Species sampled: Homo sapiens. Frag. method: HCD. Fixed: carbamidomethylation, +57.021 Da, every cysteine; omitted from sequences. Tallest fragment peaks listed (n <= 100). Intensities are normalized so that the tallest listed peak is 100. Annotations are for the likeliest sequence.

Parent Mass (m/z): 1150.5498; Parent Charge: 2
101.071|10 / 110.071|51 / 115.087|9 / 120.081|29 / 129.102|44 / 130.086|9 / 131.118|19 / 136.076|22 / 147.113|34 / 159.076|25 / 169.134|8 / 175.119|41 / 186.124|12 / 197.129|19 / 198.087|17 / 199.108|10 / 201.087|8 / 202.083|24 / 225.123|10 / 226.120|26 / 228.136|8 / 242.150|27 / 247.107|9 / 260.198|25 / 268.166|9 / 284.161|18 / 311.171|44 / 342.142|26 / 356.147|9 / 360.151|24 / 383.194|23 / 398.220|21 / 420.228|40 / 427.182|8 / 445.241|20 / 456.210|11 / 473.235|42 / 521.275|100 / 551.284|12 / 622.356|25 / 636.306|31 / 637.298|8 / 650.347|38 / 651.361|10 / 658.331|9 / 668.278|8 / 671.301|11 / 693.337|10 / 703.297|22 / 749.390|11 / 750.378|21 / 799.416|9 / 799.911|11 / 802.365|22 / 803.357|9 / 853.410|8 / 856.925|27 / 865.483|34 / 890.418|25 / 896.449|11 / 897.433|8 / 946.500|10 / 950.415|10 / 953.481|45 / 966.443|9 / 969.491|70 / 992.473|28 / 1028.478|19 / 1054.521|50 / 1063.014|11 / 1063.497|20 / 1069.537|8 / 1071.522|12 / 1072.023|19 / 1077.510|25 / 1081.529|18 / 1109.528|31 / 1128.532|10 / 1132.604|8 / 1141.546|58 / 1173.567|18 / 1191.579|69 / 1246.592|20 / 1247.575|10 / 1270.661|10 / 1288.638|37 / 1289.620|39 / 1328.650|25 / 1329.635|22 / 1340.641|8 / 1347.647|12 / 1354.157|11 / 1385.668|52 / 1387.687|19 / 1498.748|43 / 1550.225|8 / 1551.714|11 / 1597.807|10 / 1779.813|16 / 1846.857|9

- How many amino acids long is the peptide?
  21 residues.

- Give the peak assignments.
  110.07: imm(H)
120.08: imm(F)
129.10: y1-H2O
130.09: y1-NH3
147.11: y1
159.08: b2
202.08: internal SN
228.14: internal NI
260.20: y2
342.14: b4-H2O
360.15: b4
420.23: y3
445.24: a5
456.21: b5-NH3
473.24: b5
521.28: y4
636.31: y5
693.34: y12 2+
703.30: b7
749.39: y6
799.42: y14 2+
799.91: y14 2+ isotope
802.37: b8
856.93: y15 2+
890.42: b17 2+
896.45: y7
897.43: b9-H2O
953.48: y8
1054.52: y9
1063.01: y19-NH3 2+
1071.52: y19 2+
1072.02: y19 2+ isotope
1077.51: b20 2+
1081.53: a11
1109.53: b11
1141.55: parent-H2O 2+
1173.57: y10-H2O
1191.58: y10
1246.59: b12
1328.65: y11
1329.64: b13-H2O
1347.65: b13
1385.67: y12
1498.75: y13
1551.71: b15
1597.81: y14
1779.81: b17

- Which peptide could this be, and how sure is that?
  #1 SASNIDDVLGHHTGFLDTCLK (secure, 99%)

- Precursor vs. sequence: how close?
  m/z (calc) = 1150.5524; error = -2.3 ppm.

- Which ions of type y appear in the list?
  y1, y2, y3, y4, y5, y6, y7, y8, y9, y10, y11, y12, y13, y14, y15 and y19.

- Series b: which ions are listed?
  b2, b4, b5, b7, b8, b11, b12, b13, b15, b17 and b20.

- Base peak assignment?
  The signal at m/z 521.275 is annotated y4: the last 4 residues (TCLK), charge 1+.